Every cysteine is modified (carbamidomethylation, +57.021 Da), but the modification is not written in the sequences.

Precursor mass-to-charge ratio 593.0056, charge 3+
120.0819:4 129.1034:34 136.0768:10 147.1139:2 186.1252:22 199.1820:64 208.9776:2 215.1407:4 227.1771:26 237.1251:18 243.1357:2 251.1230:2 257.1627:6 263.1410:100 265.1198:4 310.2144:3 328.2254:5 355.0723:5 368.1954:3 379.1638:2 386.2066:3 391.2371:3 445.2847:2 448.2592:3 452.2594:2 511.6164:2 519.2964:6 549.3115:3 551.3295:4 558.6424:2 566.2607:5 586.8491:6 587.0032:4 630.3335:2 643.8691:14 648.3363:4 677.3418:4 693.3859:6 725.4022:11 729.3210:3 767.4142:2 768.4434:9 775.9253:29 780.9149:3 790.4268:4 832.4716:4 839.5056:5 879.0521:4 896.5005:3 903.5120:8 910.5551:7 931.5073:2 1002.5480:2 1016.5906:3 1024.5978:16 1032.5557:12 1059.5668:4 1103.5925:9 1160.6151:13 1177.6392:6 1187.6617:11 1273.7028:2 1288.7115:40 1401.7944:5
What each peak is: 263.1410 -> y2+; 391.2371 -> y3+; 448.2592 -> y4+; 519.2964 -> y5+; 648.3363 -> y6+; 551.3295 -> y10++; 586.8491 -> y11++; 643.8691 -> y12++; 725.4022 -> y13++; 775.9253 -> y14++; 832.4716 -> y15++; 227.1771 -> b2+; 328.2254 -> b3+; 903.5120 -> b8+; 452.2594 -> b8++; 1016.5906 -> b9+; 630.3335 -> y6-H2O+; 767.4142 -> y14-NH3++; 310.2144 -> b3-H2O+; 199.1820 -> a2+; 587.0032 -> prec-H2O+++; 186.1252 -> int GK; 215.1407 -> int LT; 237.1251 -> int TY-CO; 243.1357 -> int LE; 257.1627 -> int AGK; 265.1198 -> int TY; 379.1638 -> int TYN; 386.2066 -> int EAGK; 120.0819 -> immonium F; 136.0768 -> immonium Y
Peptide: LLTYNAARLLEAGKPF (prob. 99%)
Monoisotopic mass: 1775.9934 Da; Precursor mass error: +0.9 ppm; Share of listed intensity explained: 62%; Cleavages seen: 13 of 15; Protein: Short/branched chain specific acyl-CoA dehydrogenase, mitochondrial (ACADSB, P45954); Protein positions: 348-363; Taxon: Homo sapiens

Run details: The sample was taken from Homo sapiens. Peptides were fragmented with HCD.